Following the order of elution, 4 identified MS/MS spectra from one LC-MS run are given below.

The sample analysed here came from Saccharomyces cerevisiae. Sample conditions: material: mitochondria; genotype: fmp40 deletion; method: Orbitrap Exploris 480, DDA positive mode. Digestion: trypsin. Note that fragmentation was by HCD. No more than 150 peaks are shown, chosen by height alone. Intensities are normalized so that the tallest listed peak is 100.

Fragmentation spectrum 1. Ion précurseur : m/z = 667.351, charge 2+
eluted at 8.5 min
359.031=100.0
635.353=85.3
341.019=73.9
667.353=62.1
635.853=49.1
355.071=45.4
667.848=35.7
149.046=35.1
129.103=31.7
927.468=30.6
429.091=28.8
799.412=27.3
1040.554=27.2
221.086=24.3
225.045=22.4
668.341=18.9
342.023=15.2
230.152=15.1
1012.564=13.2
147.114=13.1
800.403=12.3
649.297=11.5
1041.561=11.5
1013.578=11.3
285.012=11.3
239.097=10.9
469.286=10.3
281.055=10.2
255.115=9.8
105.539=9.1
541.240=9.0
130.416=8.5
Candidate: RGGVVSQDQLM(+15.99)K, probability 0.90
Source protein: Cytochrome oxidase assembly protein SHY1 (SHY1, P53266)
Residues: 368-379
Precursor neutral mass: 1332.687 Da
Labelled peaks: 129.103 is y1-H2O+, 147.114 is y1+, 230.152 is y2-CH4SO+, 469.286 is b5+, 635.353 is precursor-CH4SO++, 635.853 is precursor-CH4SO++ iso1, 667.353 is precursor++, 799.412 is b8+, 927.468 is b9+, 1012.564 is a10+, 1040.554 is b10+, 1041.561 is b10+ iso1

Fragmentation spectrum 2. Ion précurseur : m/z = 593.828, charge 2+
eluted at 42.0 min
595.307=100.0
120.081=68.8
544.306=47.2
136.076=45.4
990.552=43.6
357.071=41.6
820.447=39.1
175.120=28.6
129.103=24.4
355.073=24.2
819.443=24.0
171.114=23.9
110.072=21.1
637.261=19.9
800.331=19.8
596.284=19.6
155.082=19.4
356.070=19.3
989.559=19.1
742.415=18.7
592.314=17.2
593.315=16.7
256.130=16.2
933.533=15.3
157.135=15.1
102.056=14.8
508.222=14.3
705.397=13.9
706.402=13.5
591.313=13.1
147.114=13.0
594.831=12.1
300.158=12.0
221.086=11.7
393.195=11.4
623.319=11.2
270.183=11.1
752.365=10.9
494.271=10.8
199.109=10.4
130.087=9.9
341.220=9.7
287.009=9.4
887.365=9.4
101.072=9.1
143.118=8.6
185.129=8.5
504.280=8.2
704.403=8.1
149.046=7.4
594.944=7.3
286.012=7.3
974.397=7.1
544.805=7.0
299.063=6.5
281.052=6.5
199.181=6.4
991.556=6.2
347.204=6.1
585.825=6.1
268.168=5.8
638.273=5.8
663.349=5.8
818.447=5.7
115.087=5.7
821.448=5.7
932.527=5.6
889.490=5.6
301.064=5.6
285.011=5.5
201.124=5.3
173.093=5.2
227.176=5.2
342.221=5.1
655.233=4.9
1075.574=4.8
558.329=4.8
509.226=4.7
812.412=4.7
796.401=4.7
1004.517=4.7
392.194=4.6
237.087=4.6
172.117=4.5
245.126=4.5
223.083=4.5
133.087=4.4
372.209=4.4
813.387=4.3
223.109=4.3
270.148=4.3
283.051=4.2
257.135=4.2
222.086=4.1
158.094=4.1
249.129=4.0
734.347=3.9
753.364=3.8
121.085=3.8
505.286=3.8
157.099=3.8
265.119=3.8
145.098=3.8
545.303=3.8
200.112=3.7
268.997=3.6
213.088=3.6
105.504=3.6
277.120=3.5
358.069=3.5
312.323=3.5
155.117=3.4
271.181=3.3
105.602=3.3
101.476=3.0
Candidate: TPGLNLSISER, probability 0.90
Source protein: Iron-sulfur assembly protein 2 (ISA2, Q12425)
Residues: 54-64
Precursor neutral mass: 1185.641 Da
Labelled peaks: 102.056 is immonium E, 158.094 is y1-NH3+, 171.114 is a2+, 172.117 is a2+ iso1, 175.120 is y1+, 199.109 is b2+, 200.112 is b2+ iso1, 256.130 is b3+, 257.135 is b3+ iso1, 504.280 is y4+, 505.286 is y4+ iso1, 591.313 is y5+, 704.403 is y6+, 818.447 is y7+

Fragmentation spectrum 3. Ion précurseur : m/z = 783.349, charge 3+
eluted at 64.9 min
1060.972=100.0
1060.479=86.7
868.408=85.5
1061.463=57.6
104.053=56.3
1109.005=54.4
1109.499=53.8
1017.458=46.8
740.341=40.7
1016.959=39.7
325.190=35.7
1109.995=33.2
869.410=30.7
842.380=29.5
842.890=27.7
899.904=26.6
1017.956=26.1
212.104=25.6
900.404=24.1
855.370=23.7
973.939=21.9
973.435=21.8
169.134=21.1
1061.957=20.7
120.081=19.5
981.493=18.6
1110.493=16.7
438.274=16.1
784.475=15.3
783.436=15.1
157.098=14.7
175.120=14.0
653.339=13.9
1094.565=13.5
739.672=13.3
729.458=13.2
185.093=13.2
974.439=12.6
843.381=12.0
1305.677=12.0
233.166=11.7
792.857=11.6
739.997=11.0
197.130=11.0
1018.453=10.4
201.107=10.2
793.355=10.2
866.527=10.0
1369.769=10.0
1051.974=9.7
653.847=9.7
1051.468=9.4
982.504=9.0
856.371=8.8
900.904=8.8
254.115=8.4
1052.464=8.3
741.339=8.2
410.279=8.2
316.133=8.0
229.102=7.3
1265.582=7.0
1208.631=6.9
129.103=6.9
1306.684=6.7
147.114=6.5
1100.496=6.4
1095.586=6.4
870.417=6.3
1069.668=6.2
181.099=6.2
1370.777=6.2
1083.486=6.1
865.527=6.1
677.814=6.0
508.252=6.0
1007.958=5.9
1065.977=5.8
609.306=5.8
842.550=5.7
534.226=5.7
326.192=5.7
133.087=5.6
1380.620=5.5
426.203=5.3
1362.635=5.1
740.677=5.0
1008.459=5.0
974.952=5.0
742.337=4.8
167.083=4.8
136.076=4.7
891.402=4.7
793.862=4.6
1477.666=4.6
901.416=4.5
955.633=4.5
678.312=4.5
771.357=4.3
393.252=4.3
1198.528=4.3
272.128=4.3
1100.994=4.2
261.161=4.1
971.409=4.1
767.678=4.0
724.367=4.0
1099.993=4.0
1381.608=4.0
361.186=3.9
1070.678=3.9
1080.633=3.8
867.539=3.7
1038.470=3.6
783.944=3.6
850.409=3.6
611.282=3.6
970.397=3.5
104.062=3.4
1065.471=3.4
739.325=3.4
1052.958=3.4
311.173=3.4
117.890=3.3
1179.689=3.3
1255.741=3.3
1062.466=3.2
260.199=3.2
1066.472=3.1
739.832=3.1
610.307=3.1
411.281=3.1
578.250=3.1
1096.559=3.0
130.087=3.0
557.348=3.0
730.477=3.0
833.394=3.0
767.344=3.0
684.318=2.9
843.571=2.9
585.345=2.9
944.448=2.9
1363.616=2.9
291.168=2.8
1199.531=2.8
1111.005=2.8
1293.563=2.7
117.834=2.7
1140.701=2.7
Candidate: MPSSFDVTERDLDDMTFGER, probability 0.99
Source protein: Respiratory supercomplex factor 1, mitochondrial (RCF1, Q03713)
Residues: 4-23
Precursor neutral mass: 2347.025 Da
Labelled peaks: 104.053 is immonium M, 120.081 is immonium F, 157.098 is int PS-CO, 167.083 is int PS-H2O, 175.120 is y1+, 181.099 is y3++, 185.093 is int PS, 201.107 is a2+, 229.102 is b2+, 254.115 is int PSS-H2O, 272.128 is int PSS, 316.133 is b3+, 361.186 is y3+, 508.252 is y4+, 534.226 is int PSSFD, 609.306 is y5+, 610.307 is y5+ iso1, 677.814 is y11++, 678.312 is y11++ iso1, 739.672 is y19+++, 740.341 is y6+, 741.339 is y6+ iso1, 742.337 is y6+ iso2, 792.857 is y13++, 793.355 is y13++ iso1, 793.862 is y13++ iso2, 833.394 is y14-H2O++, 842.380 is y14++, 855.370 is y7+, 856.371 is y7+ iso1, 891.402 is y15-NH3++, 899.904 is y15++, 900.404 is y15++ iso1, 900.904 is y15++ iso2, 970.397 is y8+, 971.409 is y8+ iso1, 973.435 is y16++, 973.939 is y16++ iso1, 974.439 is y16++ iso2, 1007.958 is y17-H2O++, 1008.459 is y17-H2O++ iso1, 1016.959 is y17++, 1017.458 is y17++ iso1, 1017.956 is y17++ iso2, 1018.453 is y17++ iso3, 1051.468 is y18-H2O++, 1051.974 is y18-H2O++ iso1, 1060.479 is y18++, 1060.972 is y18++ iso1, 1065.471 is y9-H2O+, 1066.472 is y9-H2O+ iso1, 1083.486 is y9+, 1099.993 is y19-H2O++, 1100.496 is y19-NH3++, 1100.994 is y19-NH3++ iso1, 1109.005 is y19++, 1109.499 is y19++ iso1, 1109.995 is y19++ iso2, 1110.493 is y19++ iso3, 1198.528 is y10+, 1199.531 is y10+ iso1
Another precursor seems to contribute: LFPNLLPSTYESGK (2+), giving 147.114 is y1+, 261.161 is b2+, 291.168 is y3+, 585.345 is b5+, 771.357 is y7+, 868.408 is y8+, 981.493 is y9+, 1208.631 is y11+, 1305.677 is y12+

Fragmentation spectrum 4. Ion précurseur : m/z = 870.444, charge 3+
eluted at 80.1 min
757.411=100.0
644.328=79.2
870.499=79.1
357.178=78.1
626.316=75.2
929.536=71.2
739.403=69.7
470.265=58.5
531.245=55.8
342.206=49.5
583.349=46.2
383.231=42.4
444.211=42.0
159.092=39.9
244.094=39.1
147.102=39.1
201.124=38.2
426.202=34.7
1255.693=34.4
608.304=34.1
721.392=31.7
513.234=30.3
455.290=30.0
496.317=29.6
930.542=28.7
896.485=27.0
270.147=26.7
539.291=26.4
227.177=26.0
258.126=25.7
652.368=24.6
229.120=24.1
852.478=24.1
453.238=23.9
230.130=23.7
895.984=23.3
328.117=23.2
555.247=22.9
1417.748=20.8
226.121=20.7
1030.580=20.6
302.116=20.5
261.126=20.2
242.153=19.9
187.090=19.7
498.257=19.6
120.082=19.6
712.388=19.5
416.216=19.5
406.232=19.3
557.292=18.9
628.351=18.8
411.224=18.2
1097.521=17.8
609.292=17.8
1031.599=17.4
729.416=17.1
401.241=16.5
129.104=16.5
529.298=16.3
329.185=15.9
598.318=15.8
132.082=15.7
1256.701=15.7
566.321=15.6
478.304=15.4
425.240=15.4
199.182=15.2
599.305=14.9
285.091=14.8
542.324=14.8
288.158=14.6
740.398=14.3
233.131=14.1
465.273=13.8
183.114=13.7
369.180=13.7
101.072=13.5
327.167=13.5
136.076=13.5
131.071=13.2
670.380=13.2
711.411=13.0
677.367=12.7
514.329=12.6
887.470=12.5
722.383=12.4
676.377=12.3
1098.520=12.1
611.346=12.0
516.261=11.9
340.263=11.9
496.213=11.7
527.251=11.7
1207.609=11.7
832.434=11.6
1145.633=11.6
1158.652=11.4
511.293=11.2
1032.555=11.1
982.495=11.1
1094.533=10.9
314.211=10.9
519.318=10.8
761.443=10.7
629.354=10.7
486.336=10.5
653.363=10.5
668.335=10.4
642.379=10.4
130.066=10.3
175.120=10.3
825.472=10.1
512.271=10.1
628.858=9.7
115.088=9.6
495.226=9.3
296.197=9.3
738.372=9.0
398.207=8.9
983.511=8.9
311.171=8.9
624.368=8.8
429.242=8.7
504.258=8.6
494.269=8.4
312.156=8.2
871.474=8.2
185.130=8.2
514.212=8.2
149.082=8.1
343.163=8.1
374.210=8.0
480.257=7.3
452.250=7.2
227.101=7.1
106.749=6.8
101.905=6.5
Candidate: AWPDDAGVLSLNDPQTPAELISATK, probability 0.90
Source protein: MIOREX complex component 3 (MRX3, P38172)
Residues: 33-57
Precursor neutral mass: 2608.310 Da
Labelled peaks: 101.072 is immonium Q, 129.104 is y1-H2O+, 159.092 is immonium W, 230.130 is a2+, 258.126 is b2+, 406.232 is y4+, 465.273 is y9++, 519.318 is y5+, 628.351 is y12++, 628.858 is y12++ iso1, 629.354 is y12++ iso2, 761.443 is y7+, 929.536 is y9+, 930.542 is y9+ iso1, 1030.580 is y10+, 1158.652 is y11+, 1255.693 is y12+, 1256.701 is y12+ iso1